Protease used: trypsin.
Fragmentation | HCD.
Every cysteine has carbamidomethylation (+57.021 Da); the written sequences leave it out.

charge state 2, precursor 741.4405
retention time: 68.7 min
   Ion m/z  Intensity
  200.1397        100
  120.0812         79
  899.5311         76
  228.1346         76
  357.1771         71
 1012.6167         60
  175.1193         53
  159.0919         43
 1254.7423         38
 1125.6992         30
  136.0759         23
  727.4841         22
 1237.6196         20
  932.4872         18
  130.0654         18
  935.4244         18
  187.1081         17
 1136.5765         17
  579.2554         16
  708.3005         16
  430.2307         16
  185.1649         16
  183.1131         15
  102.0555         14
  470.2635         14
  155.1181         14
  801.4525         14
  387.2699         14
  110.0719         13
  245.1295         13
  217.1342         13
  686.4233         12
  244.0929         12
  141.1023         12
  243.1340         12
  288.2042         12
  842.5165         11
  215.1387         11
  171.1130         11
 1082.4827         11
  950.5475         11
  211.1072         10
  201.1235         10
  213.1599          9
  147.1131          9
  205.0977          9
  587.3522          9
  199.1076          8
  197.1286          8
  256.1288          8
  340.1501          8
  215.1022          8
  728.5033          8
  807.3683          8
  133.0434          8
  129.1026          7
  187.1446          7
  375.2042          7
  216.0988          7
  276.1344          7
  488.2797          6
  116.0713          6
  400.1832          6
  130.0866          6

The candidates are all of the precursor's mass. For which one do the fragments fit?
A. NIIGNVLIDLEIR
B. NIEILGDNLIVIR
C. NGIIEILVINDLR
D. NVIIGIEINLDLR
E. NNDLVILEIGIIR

NIEILGDNLIVIR, candidate B. b and y ions with a match: 4 for A, 12 for B, 3 for C, 2 for D and 2 for E.

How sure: 99%
Assigned peaks: 175.1193 y1, 288.2042 y2, 387.2699 y3, 727.4841 y6, 842.5165 y7, 899.5311 y8, 1012.6167 y9, 1125.6992 y10, 1254.7423 y11, 228.1346 b2, 357.1771 b3, 470.2635 b4, 211.1072 b2-17, 340.1501 b3-17, 200.1397 a2, 171.1130 internal-LG, 185.1649 internal-IV-28, 213.1599 internal-IV, 215.1387 internal-IE-28, 243.1340 internal-IE, 400.1832 internal-LGDN, 102.0555 immonium E